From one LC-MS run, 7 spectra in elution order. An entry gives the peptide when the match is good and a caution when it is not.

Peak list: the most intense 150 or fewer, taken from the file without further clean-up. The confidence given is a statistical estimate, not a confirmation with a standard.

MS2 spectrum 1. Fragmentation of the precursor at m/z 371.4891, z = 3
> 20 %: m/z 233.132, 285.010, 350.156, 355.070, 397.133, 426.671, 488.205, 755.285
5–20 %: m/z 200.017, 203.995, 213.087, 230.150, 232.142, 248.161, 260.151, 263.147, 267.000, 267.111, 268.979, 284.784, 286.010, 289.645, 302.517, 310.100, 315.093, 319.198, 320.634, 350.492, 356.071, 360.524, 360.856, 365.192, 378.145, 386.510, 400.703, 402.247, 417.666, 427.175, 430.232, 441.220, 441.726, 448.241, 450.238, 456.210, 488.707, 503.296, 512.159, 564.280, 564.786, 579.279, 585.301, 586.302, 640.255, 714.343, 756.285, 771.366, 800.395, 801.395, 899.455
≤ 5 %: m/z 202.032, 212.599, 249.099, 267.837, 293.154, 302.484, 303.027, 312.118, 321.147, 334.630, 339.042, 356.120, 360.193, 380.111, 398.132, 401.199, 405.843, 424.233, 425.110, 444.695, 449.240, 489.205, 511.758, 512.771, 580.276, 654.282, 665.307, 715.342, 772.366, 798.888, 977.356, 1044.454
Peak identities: 397.133 (y2), 512.159 (y3), 640.255 (y4), 320.634 (y4(2+)), 755.285 (y5), 378.145 (y5(2+)), 426.671 (y6(2+)), 284.784 (y6(3+)), 380.111 (y2-17), 312.118 (y4-17(2+)), 417.666 (y6-18(2+)), 350.156 (b6-17(2+)), 233.132 (a2), 456.210 (internal PDKD), 427.175 (y6(2+)+i), 756.285 (y5+i)
Call: M(ox)LPDKDC(cys)R
Est. probability: 0.90

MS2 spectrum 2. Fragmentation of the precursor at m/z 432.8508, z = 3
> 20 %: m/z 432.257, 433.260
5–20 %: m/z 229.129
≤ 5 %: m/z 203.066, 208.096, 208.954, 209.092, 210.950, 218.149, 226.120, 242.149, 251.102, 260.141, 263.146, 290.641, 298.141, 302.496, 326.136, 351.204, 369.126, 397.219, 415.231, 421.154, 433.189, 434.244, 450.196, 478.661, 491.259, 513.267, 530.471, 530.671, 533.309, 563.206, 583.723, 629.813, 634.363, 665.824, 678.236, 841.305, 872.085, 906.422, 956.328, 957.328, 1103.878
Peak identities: 369.126 (y2), 563.206 (y4), 678.236 (y5), 841.305 (y6), 421.154 (y6(2+)), 956.328 (y7), 478.661 (y7(2+)), 242.149 (b2), 583.723 (y9-17(2+)), 957.328 (y7+i)
Call: IQVDYDGHC(cys)K
Est. probability: 0.90

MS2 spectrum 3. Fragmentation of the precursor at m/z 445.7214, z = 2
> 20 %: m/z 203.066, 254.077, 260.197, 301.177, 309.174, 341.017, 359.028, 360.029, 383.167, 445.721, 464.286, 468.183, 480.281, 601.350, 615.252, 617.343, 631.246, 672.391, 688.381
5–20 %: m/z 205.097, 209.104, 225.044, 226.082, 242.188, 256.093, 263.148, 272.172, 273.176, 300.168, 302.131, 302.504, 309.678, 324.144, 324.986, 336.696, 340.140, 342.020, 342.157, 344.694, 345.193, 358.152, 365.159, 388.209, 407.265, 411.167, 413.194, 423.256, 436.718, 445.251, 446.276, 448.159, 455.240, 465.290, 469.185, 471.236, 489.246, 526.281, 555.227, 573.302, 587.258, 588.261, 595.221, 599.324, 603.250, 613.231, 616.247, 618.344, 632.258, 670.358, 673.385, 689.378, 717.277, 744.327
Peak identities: none
Call: unassigned

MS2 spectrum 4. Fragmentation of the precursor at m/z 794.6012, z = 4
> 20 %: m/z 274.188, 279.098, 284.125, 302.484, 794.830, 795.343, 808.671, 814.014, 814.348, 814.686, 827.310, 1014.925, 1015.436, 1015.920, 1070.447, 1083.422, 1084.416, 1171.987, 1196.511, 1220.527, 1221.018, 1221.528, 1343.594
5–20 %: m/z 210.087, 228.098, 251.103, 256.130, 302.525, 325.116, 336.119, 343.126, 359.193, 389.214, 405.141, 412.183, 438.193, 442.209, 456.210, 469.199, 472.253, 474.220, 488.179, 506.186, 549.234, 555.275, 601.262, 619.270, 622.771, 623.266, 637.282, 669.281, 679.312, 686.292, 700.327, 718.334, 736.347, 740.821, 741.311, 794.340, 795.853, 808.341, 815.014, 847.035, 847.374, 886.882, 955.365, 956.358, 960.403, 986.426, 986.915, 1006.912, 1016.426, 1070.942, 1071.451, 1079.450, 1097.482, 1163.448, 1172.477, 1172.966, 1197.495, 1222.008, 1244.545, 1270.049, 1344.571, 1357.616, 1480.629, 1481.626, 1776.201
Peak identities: 274.188 (y2), 389.214 (y3), 827.310 (y6), 955.365 (y7), 1083.422 (y8), 1196.511 (y9), 1480.629 (y11), 740.821 (y11(2+)), 986.426 (y15(2+)), 1014.925 (y16(2+)), 1171.987 (y19(2+)), 1220.527 (y20(2+)), 814.014 (y20(3+)), 1270.049 (y21(2+)), 847.035 (y21(3+)), 279.098 (b2), 336.119 (b3), 637.282 (b6), 736.347 (b7), 1070.447 (y17-17(2+)), 405.141 (b4-18), 506.186 (b5-18), 619.270 (b6-18), 718.334 (b7-18), 251.103 (a2), 284.125 (internal PGE), 359.193 (internal GSTI), 412.183 (internal PGEQ), 814.348 (y20(3+)+i), 814.686 (y20(3+)+2i), 815.014 (y20(3+)+3i), 847.374 (y21(3+)+i), 1070.942 (y17-17(2+)+i), 1071.451 (y17-17(2+)+2i), 1084.416 (y8+i), 1221.018 (y20(2+)+i), 1221.528 (y20(2+)+2i), 1481.626 (y11+i)
Call: YDGSTIVPGEQGAEYQHFIQQC(cys)TDDVR
Est. probability: 0.85

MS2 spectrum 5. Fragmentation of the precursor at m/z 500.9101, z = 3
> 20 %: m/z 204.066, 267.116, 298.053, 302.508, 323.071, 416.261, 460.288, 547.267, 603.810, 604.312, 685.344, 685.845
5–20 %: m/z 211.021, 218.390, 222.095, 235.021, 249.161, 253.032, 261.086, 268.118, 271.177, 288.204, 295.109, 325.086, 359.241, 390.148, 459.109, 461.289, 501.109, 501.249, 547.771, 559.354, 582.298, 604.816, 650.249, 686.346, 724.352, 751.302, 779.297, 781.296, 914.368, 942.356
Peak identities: 288.204 (y2), 359.241 (y3), 460.288 (y4), 559.354 (y5), 547.267 (y9(2+)), 603.810 (y10(2+)), 685.344 (y11(2+)), 295.109 (b2), 779.297 (b6), 942.356 (b7), 271.177 (y2-17), 267.116 (a2), 914.368 (a7), 268.118 (a2+i), 461.289 (y4+i), 547.771 (y9(2+)+i), 604.312 (y10(2+)+i), 604.816 (y10(2+)+2i), 685.845 (y11(2+)+i), 686.346 (y11(2+)+2i)
Call: MYLGYEYVTAIR with a sodium ion in place of a proton (+21.982 Da) (unlocalised)
Est. probability: 0.90

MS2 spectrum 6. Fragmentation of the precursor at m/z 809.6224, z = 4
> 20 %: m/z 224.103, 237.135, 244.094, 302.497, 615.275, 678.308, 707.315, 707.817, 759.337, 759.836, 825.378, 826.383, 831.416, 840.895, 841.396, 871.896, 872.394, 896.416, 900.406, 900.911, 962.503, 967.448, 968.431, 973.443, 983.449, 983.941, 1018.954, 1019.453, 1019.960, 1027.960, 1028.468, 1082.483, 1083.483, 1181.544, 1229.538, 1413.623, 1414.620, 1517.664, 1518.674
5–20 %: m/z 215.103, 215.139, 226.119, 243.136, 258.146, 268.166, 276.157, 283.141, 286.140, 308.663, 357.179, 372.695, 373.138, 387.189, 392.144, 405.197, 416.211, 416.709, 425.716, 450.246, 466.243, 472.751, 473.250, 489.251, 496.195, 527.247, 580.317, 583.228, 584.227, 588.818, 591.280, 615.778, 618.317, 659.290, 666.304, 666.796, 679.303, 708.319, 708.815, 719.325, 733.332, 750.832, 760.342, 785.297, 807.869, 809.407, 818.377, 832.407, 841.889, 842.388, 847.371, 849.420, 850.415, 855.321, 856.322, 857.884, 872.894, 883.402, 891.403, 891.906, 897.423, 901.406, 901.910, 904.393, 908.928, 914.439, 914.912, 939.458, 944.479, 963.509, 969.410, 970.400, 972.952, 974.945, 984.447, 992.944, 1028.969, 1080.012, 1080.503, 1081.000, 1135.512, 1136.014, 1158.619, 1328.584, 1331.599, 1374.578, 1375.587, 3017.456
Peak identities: 276.157 (y2), 405.197 (y3), 591.280 (y4), 678.308 (y5), 825.378 (y6), 896.416 (y7), 967.448 (y8), 1082.483 (y9), 1181.544 (y10), 496.195 (b4), 583.228 (b5), 785.297 (b6), 1331.599 (b11), 666.304 (b11(2+)), 1517.664 (b12), 759.337 (b12(2+)), 807.869 (b13(2+)), 871.896 (b14(2+)), 900.406 (b15(2+)), 1027.960 (b18(2+)), 258.146 (y2-18), 387.189 (y3-18), 750.832 (b12-17(2+)), 891.403 (b15-18(2+)), 983.449 (b17-18(2+)), 1018.954 (b18-18(2+)), 1019.453 (b18-17(2+)), 215.103 (internal VD), 226.119 (internal PQ), 283.141 (internal PQG), 286.140 (internal AVD), 357.179 (internal AVDA), 450.246 (internal IAHQ), 584.227 (b5+i), 759.836 (b12(2+)+i), 760.342 (b12(2+)+2i), 826.383 (y6+i), 872.394 (b14(2+)+i), 872.894 (b14(2+)+2i), 891.906 (b15-18(2+)+i), 897.423 (y7+i), 900.911 (b15(2+)+i), 901.406 (b15(2+)+2i), 901.910 (b15(2+)+3i), 1019.960 (b18-17(2+)+i), 1028.468 (b18(2+)+i), 1028.969 (b18(2+)+2i), 1083.483 (y9+i), 1518.674 (b12+i)
Call: DGWHSW(ox)PIAHQWPQGPSAVDAAFSWEEK
Est. probability: 0.70

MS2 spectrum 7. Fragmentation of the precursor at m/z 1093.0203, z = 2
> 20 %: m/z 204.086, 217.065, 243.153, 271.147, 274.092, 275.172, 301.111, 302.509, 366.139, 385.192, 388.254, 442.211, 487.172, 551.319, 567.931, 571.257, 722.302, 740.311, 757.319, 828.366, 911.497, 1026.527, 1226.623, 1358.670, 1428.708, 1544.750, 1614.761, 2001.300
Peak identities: 275.172 (y3), 388.254 (y4), 551.319 (y5), 911.497 (y9), 1026.527 (y10), 1226.623 (y12), 1428.708 (y14), 1614.761 (y16), 271.147 (b2), 385.192 (b3), 442.211 (b4), 571.257 (b5), 757.319 (b7), 828.366 (b8), 243.153 (a2), 301.111 (internal NGE)
Call: (+26)-IMNGEADAMSLDGGFVYIAGK
Est. probability: 0.90

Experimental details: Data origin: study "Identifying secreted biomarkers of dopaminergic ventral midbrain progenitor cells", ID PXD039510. The sample was prepared from Homo sapiens. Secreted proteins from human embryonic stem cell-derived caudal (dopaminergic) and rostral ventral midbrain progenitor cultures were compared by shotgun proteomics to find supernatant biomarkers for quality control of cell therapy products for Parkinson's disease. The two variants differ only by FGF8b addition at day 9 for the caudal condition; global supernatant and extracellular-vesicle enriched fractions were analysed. Conditions of this sample: method: label-free LC-MS/MS, Q Exactive HF-X. Cleaved with trypsin. The fragmentation method was HCD.